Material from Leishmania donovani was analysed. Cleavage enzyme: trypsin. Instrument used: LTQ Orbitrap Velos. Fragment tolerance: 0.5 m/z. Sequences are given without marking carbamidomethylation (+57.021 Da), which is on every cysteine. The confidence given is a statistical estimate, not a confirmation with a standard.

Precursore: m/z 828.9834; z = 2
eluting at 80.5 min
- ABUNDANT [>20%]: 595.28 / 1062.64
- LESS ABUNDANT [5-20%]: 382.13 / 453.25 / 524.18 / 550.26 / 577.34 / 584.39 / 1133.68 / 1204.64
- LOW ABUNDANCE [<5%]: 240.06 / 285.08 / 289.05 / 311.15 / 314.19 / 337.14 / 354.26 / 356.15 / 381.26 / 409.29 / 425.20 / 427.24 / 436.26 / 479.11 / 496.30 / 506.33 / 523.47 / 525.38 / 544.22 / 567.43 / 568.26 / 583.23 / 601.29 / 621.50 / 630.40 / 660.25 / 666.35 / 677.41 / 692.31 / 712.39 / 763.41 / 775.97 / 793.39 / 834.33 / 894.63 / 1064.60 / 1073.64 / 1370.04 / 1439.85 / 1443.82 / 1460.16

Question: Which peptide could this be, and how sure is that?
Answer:
#1 AAAPAAAAPAAPAAPVVAAK (prob. 99%)

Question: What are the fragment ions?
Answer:
y6: 584.39
y10: 894.63
y12: 1062.64
y13: 1133.68
y14: 1204.64
y19²⁺: 793.39
b4: 311.15
b5: 382.13
b6: 453.25
b7: 524.18
b8: 595.28
b9: 692.31
b10: 763.41
b14: 1073.64
b18: 1439.85
b8-H2O: 577.34
b7 isotope: 525.38

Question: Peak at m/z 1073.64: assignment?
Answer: The annotation at m/z 1073.64 is b14, which stands for the first 14 residues (AAAPAAAAPAAPAA), charge 1+.

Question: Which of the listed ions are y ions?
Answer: y6, y10, y12, y13, y14 and y19.

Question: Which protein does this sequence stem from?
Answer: Dihydrolipoamide acetyltransferase component of pyruvate dehydrogenase complex (CGC20_12870, A0A3Q8IGX8), residues 127 to 146.